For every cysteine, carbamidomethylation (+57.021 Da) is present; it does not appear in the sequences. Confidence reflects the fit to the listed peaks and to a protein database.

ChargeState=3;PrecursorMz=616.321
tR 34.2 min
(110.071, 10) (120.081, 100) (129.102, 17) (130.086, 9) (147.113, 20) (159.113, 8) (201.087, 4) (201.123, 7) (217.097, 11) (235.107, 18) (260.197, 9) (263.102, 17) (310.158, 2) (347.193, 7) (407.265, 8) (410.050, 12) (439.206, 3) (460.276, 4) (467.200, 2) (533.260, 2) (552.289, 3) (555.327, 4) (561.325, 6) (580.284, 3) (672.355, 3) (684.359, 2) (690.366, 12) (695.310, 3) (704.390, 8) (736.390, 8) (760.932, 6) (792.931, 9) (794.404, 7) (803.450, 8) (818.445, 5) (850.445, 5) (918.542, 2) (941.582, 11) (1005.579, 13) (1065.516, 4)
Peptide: FDLSQNHPLGM[+15.9949]AIFLK (good, 90%)
Modified residues: oxidation on M11
Calculated mass: 1845.9447 Da
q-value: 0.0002
From protein: Fatty acid synthase (FASN, P49327)
Location: 1772-1787
Protein's organism: Homo sapiens
Stretches of unproven order: S4-H7, P8-I13
Peak identities:
110.071: immonium H
120.081: immonium F
129.102: y1-H2O
130.086: y1-NH3
147.113: y1
201.123: internal-LS
235.107: a2
260.197: y2
263.102: b2
407.265: y3
467.200: internal-SQNH
684.359: y12-NH3²⁺
704.390: y13-CH4SO²⁺
736.390: y13²⁺
760.932: y14-CH4SO²⁺
792.931: y14²⁺
818.445: y15-CH4SO²⁺
850.445: y15²⁺
941.582: y9-CH4SO
1005.579: y9

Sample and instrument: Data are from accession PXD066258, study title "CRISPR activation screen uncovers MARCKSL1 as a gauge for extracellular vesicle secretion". Organism of origin: Homo sapiens. The digest was prepared with trypsin. Method used for fragmentation: HCD.